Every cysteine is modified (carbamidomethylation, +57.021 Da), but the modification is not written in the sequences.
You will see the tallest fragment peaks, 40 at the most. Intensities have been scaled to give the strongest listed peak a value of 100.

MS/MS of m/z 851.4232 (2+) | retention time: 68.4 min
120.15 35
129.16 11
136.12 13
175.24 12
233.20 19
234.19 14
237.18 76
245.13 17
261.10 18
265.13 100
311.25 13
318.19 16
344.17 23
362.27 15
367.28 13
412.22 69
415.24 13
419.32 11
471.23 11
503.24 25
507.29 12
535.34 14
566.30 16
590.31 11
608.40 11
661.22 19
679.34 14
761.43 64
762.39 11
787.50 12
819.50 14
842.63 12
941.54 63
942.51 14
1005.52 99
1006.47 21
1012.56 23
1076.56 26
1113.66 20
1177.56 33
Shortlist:
#1 TYFLTAPM(+15.99)PESTLSK - very high, 99%
Elemental formula: C77H120N16O25S
Monoisotopic mass: 1700.8331 Da
Error: -0.8 ppm
Bonds covered: 8 of 14
Organism: Salmonella phage
Peak assignments: y2 = 234.19, y5 = 535.34, y7 = 761.43, y9 = 1005.52, y9²⁺ = 503.24, y10 = 1076.56, y11 = 1177.56, b2 = 265.13, b3 = 412.22, b8 = 941.54, y1-H2O = 129.16, b4-H2O = 507.29, b5-H2O = 608.40, b6-H2O = 679.34, a2 = 237.18, prec-H2O²⁺ = 842.63, immonium F = 120.15, immonium Y = 136.12, y7 isotope = 762.39, b8 isotope = 942.51, y9 isotope = 1006.47

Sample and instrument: This sample is of Salmonella phage SPN3US origin. The sample: material: cells; medium: M9CA medium with glucose. Enzymatic digestion was performed using trypsin. The instrument used was Orbitrap Fusion Lumos. Fragments were measured at unit resolution, so match them within 0.5 m/z.